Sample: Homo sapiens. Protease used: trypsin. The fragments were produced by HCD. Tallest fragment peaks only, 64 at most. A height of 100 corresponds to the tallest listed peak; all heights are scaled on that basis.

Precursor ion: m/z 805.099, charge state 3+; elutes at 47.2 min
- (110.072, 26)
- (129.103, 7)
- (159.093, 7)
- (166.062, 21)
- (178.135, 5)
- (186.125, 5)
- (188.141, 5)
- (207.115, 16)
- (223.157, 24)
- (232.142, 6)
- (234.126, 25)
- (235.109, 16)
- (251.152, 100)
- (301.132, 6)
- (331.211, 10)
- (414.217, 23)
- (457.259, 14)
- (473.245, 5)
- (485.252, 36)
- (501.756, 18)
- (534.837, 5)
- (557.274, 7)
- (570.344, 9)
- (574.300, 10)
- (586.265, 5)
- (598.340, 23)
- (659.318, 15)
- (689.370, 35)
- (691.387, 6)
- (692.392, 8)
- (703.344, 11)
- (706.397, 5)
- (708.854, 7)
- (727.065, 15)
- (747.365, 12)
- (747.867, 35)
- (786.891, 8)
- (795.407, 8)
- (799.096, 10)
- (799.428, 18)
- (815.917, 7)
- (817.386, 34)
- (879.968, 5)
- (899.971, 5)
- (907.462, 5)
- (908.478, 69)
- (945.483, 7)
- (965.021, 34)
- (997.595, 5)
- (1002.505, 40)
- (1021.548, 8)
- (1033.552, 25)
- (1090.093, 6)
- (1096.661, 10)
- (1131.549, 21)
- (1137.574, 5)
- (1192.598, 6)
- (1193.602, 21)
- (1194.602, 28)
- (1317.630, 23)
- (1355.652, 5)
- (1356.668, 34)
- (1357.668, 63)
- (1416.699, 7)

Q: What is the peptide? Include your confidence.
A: SFLHIGKTIVWEGKNENEVGR, confident

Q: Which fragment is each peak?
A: 251.152 internal LH | 908.478 y16++ | 1002.505 y9 | 485.252 b4 | 689.370 y18+++ | 965.021 y17++ | 817.386 y7 | 110.072 imm. H | 234.126 b4-H2O++ | 1033.552 y18++ | 223.157 internal LH-CO | 598.340 b5 | 1317.630 y11 | 1131.549 y10 | 799.428 p-NH3+++ | 501.756 y9++ | 207.115 a2 | 235.109 b2 | 727.065 y19+++ | 659.318 y11++ | 457.259 a4 | 703.344 y6 | 1096.661 b10 | 574.300 y5 | 799.096 p-H2O+++ | 331.211 y3 | 570.344 a5 | 708.854 y12++ | 945.483 y8 | 1416.699 y12 | 159.093 imm. W | 815.917 y14++ | 557.274 y5-NH3 | 232.142 y2 | 1090.093 y19++ | 473.245 y8++ | 706.397 b12++ | 997.595 b9 | 879.968 y15++ | 186.125 internal GK | 899.971 y16-NH3++